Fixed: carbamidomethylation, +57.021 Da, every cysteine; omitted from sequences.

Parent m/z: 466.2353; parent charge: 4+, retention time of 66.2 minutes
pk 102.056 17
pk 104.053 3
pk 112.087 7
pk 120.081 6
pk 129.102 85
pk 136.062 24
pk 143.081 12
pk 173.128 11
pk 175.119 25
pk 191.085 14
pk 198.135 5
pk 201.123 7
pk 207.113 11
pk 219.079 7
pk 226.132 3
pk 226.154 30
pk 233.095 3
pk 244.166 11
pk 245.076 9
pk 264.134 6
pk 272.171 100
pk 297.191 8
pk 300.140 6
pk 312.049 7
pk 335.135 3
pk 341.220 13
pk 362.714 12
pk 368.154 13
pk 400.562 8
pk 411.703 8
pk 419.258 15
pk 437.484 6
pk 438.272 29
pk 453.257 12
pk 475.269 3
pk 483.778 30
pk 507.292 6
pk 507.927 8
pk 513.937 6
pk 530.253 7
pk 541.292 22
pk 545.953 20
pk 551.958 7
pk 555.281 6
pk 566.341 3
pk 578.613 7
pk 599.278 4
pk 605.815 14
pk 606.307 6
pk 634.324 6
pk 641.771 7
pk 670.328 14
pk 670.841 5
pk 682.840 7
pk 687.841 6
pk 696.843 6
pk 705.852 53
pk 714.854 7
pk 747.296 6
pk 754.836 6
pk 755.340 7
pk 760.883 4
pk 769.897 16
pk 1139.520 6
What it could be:
1. KPKAEEDEILNRS[Phospho]PR (99%)
Modifications: phosphorylation on S13; Monoisotopic mass: 1860.9095 Da; Precursor error: +1.4 ppm; Intensity explained: 50%; Bonds covered: 7 of 14; Protein: Calnexin (CANX, P27824); Residues: 571-585; Organism: Homo sapiens; Measured neutral mass: 1860.912 Da
Assigned peaks:
y2: 272.17
y12-H3PO4²⁺: 705.85
b2: 226.15
y8-H3PO4²⁺: 483.78
y1: 175.12
y9-H3PO4²⁺: 541.29
imm(E): 102.06
y13-H3PO4²⁺: 769.90
y7-H3PO4²⁺: 419.26
y10-H3PO4²⁺: 605.82
y11-H3PO4²⁺: 670.33
int(ILN): 341.22
y6-H3PO4²⁺: 362.71
int(ED): 245.08
y6²⁺: 411.70
int(PKA): 297.19
y12²⁺ M+1: 755.34
y14³⁺: 578.61
imm(R-NH3): 112.09
int(PKAEE): 555.28
y12²⁺: 754.84
b11²⁺: 634.32

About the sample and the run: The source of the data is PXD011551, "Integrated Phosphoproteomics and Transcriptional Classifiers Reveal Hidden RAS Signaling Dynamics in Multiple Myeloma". The sample under study is from Homo sapiens. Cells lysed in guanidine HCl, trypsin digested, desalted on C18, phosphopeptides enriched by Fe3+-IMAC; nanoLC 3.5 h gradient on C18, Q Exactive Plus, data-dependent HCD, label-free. Conditions of this sample: health: multiple myeloma; strain: MM.1S; extract: phosphopeptide enrichment (Fe3+-IMAC). Digestion: trypsin. How were the spectra acquired? On Q Exactive Plus, using HCD.